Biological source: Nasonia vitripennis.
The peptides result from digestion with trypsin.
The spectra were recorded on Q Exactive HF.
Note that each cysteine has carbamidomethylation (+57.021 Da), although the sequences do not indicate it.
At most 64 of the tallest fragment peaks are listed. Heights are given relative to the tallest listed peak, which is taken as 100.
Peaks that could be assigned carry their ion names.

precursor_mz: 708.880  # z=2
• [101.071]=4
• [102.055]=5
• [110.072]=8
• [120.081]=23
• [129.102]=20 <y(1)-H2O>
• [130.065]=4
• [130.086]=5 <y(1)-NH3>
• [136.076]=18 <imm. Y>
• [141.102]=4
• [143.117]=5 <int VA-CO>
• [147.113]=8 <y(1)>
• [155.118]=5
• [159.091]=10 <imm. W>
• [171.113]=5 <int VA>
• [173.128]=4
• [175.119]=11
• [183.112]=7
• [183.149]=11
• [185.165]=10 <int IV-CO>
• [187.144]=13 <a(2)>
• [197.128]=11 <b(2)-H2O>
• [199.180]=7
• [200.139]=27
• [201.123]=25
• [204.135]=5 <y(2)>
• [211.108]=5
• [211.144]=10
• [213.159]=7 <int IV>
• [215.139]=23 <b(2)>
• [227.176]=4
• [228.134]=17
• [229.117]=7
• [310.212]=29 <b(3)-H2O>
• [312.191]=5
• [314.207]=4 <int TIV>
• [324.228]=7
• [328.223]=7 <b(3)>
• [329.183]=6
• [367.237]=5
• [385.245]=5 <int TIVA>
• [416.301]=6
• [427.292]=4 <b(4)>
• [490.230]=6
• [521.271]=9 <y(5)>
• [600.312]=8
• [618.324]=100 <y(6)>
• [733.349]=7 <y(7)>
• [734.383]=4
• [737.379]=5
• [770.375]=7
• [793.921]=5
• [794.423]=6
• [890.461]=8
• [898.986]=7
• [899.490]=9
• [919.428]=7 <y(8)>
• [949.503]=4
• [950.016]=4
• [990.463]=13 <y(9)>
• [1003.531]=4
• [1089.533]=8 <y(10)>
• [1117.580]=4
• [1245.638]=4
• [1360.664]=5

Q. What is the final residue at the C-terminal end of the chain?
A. Lysine, written K.

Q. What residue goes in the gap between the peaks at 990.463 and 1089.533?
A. Peak-to-peak difference 99.070; matches valine (V), residue mass 99.068.

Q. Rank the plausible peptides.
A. LTIVAWDPPGYGK
Probability correct: 0.99
Alternatives: nothing close
Probably mixed in: NITPILLDQNINNMDKLR/3 at m/z 709.05, with 175.119 is y(1), 228.134 is b(2), 329.183 is b(3), 416.301 is y(3), 1003.531 is y(8), 1117.580 is y(9), 1245.638 is y(10), 1360.664 is y(11)